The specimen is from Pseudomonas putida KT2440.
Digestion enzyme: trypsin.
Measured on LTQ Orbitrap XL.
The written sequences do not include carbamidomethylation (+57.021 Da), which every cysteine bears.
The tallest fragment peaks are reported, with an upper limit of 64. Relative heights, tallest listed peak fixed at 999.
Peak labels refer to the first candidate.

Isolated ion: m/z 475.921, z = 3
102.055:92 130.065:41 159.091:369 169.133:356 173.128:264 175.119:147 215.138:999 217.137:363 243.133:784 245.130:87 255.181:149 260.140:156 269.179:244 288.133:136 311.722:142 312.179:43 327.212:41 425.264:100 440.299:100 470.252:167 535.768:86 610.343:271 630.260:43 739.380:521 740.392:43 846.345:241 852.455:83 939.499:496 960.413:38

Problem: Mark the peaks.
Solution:
175.119  y1 +R
312.179  y2 +H
425.264  y3 +L
610.343  y5 +NA
739.380  y6 +E
852.455  y7 +I
939.499  y8 +S
470.252  y8++
535.768  y9++ +M
243.133  b2 +LE
215.138  a2
217.137  int(LM-CO)
245.130  int(LM)
102.055  Imm-E

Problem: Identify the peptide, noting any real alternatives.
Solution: LELMSIENALHR
Match probability: 0.99

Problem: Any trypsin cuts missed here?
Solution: The peptide contains none.

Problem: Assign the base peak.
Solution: The peak at m/z 215.138 is a2: the first 2 residues (LE), charge 1+, minus CO.